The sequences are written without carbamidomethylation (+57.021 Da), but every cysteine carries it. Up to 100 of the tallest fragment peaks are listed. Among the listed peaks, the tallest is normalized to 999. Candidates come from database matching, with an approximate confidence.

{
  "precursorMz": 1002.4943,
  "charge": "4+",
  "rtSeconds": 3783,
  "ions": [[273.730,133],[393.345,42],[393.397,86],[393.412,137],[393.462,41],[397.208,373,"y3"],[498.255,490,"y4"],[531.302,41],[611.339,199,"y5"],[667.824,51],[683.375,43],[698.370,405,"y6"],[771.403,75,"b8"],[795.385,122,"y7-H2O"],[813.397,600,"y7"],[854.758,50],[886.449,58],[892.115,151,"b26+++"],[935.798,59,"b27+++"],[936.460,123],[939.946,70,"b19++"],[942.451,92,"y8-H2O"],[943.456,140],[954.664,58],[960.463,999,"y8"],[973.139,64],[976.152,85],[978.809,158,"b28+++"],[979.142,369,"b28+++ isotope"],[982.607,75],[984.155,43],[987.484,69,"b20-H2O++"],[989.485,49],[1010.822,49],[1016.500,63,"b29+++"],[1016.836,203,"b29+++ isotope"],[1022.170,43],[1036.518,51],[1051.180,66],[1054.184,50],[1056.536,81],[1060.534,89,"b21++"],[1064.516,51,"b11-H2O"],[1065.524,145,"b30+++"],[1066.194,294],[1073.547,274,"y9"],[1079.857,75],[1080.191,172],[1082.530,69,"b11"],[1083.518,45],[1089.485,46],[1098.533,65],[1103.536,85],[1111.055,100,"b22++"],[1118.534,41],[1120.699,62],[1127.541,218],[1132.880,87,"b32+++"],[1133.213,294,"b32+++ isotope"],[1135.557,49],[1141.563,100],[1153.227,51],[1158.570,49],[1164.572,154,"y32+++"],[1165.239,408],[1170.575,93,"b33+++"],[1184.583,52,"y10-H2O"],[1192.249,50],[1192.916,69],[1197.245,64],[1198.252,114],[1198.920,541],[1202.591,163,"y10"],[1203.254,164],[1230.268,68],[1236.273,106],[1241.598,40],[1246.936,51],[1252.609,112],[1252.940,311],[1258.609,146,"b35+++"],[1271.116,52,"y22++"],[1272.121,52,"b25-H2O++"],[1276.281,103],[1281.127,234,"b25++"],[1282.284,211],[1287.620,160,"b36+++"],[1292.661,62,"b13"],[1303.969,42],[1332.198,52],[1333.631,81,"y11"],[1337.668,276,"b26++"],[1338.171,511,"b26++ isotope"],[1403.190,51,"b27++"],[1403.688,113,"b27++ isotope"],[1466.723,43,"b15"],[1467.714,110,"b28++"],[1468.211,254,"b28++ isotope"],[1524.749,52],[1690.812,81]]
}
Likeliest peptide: VMAVDALASSHPLSSPADEIKTPDQIMELFDSITYSK
Estimated probability: 0.99
Calculated mass: 4005.9591 Da | Precursor mass error: -2.8 ppm | Matched intensity: 59% | Protein: Aminopeptidase N (Anpep, P97449) | Residues: 442-478 | Measured neutral mass: 4005.948 Da | Residues whose order the peaks leave open: V1-D5, A6-A8, S9-H11, P12-L13, P16-E19, I20-K21, P23-Q25

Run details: Sample: Mus musculus. Sample details: genotype: humanized sickle cell disease (Townes); material: urinary exosomes. The enzyme used for digestion was trypsin. Mass spectrometer: LTQ Orbitrap. Fragmentation method: CID.